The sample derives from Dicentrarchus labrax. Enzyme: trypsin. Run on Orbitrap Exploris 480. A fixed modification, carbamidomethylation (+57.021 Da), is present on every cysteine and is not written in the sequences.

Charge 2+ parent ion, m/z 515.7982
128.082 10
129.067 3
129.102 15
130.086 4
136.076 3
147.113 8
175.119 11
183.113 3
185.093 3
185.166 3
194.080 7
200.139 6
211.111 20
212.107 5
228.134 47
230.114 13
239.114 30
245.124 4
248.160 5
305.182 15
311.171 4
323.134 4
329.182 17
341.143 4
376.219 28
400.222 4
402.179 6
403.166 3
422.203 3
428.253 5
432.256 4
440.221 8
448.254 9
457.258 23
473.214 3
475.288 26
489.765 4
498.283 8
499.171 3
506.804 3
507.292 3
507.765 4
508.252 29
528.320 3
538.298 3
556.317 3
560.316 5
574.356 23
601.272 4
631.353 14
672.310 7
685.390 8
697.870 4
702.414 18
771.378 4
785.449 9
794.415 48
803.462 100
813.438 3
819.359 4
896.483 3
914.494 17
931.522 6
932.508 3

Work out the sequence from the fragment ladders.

Precursor (2+) at m/z 515.7982: neutral mass 1029.582 Da.

y series, reading in from the C-terminus, initial value water plus a proton (19.018):
y1 147.113: +128.095 = K
y2 248.160: +101.047 = T
y3 305.182: +57.022 = G
y4 376.219: +71.037 = A
y5 475.288: +99.069 = V
y6 574.356: +99.068 = V
y7 702.414: +128.058 = Q
y8 803.462: +101.048 = T
y9 931.522: +128.060 = Q
Mass difference, last y ion to MH+: 99.07 = V

Stepping through the b ions from the N-terminus, beginning from a proton (1.007):
b2 228.134: +227.127 = a gap consistent with A + R, or L/I + N, or Q + V
b3 329.182: +101.048 = T

It matches VQTQVVAGTK, which is 1029.582 Da by calculation.

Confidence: confident
Peaks accounted for: {"int. AG": 129.07, "y1-H2O": 129.10, "y1-NH3": 130.09, "y1": 147.11, "a2": 200.14, "b2-NH3": 211.11, "b2": 228.13, "int. QT": 230.11, "y2": 248.16, "y3": 305.18, "b3-H2O": 311.17, "b3": 329.18, "y4": 376.22, "int. TQVV": 428.25, "y9-H2O^2+": 457.26, "y5": 475.29, "b5-H2O": 538.30, "y6": 574.36, "y7-NH3": 685.39, "y7": 702.41, "y8-H2O": 785.45, "y8": 803.46, "y9-NH3": 914.49, "y9": 931.52}